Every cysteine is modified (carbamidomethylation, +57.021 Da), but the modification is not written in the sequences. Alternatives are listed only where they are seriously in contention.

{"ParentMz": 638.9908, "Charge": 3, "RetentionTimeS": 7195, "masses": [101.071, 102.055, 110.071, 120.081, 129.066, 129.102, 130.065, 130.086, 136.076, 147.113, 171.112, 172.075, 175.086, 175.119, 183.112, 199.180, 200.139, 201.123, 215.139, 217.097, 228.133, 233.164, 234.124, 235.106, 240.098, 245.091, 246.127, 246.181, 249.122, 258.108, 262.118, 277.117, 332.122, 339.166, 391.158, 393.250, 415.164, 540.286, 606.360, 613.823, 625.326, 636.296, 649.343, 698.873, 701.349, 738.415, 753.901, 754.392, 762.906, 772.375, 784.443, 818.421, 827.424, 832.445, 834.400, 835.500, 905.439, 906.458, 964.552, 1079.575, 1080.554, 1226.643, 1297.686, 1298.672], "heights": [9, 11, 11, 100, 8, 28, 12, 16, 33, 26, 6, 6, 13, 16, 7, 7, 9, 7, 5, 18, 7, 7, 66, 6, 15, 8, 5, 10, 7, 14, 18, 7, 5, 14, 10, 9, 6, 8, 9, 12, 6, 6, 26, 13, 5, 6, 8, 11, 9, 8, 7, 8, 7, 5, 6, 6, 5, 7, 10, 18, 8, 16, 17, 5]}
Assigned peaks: 101.07 [Q immonium] | 102.06 [E immonium] | 120.08 [F immonium] | 129.10 [y1-H2O+] | 130.09 [y1-NH3+] | 147.11 [y1+] | 171.11 [int(VA)] | 200.14 [int(QV-CO)] | 228.13 [int(QV)] | 234.12 [a2+] | 240.10 [int(EQ-H2O)] | 245.09 [b2-NH3+] | 246.18 [y2+] | 249.12 [int(FE-CO)] | 258.11 [int(EQ)] | 262.12 [b2+] | 277.12 [int(FE)] | 391.16 [b3+] | 393.25 [y3+] | 540.29 [y9++] | 606.36 [y5+] | 613.82 [y10++] | 649.34 [y11++] | 698.87 [y12++] | 753.90 [y13-H2O++] | 754.39 [y13-NH3++] | 762.91 [y13++] | 818.42 [y14-H2O++] | 827.42 [y14++] | 835.50 [y7+] | 964.55 [y8+] | 1079.58 [y9+] | 1226.64 [y10+] | 1297.69 [y11+]
Possible sequences:
1. NFEQVAFDETKNVFVK 0.99
Calculated monoisotopic mass: 1913.9523 Da; Mass error: -0.9 ppm; Matched intensity: 68%; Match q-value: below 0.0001; From protein: Protein disulfide-isomerase A2 (Pdia2, D3Z6P0); Observed mass: 1913.951 Da

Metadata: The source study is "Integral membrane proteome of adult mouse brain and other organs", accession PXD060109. organism=Mus musculus. The sample: genotype: wild type; material: spleen; extract: integral membrane fraction (carbonate-extracted); time: adult. Protein digestion was performed with trypsin.